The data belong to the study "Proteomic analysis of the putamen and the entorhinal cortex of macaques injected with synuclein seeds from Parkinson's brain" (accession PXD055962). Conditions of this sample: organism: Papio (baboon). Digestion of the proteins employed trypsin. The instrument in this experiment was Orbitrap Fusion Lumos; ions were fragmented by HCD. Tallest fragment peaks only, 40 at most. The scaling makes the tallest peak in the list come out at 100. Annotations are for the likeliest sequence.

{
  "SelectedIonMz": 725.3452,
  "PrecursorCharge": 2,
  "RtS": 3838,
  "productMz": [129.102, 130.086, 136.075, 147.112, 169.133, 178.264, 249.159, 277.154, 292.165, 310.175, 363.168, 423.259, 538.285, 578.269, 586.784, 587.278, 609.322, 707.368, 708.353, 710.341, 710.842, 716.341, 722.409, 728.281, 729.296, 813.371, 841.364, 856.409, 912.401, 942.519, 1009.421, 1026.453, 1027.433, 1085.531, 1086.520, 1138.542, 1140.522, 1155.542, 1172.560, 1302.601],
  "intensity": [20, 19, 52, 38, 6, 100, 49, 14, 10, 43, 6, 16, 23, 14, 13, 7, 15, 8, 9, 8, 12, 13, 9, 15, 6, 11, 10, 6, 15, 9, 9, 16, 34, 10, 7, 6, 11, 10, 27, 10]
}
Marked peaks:
mz,ion
147.112,y1 +K
310.175,y2 +Y
423.259,y3 +L
538.285,y4 +D
609.322,y5 +A
722.409,y6 +L
277.154,b2 +YI
728.281,b6
841.364,b7 +L
912.401,b8 +A
1027.433,b9 +D
1140.522,b10 +L
129.102,y1-H2O
130.086,y1-NH3
292.165,y2-H2O
578.269,y10-H2O^2
1009.421,b9-H2O
249.159,a2
813.371,a7
716.341,parent-H2O^2
136.075,imm(Y)
Interpretation: YISPDQLADLYK with an aluminium ion in place of three protons (+23.958 Da) (unlocalised) [0.90]
Observed mass: 1448.676 Da